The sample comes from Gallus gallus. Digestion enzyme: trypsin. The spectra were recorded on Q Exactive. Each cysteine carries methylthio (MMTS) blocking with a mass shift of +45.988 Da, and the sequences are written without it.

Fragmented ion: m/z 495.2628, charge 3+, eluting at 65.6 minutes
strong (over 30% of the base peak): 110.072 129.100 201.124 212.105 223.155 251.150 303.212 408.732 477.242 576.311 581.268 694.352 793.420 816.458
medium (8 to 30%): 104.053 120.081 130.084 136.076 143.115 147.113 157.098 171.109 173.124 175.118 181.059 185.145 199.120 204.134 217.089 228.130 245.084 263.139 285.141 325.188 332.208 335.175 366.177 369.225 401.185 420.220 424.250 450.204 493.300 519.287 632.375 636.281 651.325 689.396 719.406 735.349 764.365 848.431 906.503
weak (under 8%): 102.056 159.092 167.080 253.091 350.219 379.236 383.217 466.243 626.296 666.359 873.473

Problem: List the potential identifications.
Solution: EDPNLVPSITDKR - 99%

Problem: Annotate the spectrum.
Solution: 816.458 -> y7; 303.212 -> y2; 408.732 -> y7^2; 175.118 -> y1; 519.287 -> y4; 719.406 -> y6; 632.375 -> y5; 102.056 -> a1

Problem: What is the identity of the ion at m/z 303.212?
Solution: Assignment for m/z 303.212: y2, i.e. the last 2 residues (KR), charge 1+.